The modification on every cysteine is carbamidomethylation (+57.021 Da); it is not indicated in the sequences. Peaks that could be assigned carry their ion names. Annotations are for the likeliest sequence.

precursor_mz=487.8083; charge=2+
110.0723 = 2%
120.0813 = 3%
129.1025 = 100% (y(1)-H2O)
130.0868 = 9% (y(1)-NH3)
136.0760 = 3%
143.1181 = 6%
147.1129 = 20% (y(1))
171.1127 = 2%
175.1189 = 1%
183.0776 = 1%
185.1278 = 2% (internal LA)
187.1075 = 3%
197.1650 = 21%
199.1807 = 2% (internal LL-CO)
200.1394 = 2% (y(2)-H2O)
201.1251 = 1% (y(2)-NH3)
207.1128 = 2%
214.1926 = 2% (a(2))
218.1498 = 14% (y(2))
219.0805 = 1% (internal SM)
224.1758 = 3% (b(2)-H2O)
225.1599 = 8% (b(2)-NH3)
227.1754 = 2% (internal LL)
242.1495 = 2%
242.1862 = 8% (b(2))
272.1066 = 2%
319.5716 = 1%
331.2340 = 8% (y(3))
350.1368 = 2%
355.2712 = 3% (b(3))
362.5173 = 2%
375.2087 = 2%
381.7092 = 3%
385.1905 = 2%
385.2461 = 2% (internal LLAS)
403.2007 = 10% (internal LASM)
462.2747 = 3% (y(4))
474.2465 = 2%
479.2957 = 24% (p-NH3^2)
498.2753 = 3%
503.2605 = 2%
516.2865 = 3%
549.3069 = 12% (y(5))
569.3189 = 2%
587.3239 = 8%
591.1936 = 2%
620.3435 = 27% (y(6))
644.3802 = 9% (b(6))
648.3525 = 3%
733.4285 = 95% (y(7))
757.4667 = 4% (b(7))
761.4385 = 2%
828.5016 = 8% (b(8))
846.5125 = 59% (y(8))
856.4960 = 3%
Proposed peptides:
  KLLASMLAK, 0.99
Formula: C44H83N11O11S | Calculated monoisotopic mass: 973.5994 Da | Bond coverage: 8 of 8 | From protein: Phosphoribosyl pyrophosphate synthase-associated protein 1 (PRPSAP1, Q14558) | Residues whose order the peaks leave open: none

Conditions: The sample derives from Homo sapiens. Fragmentation was done with HCD.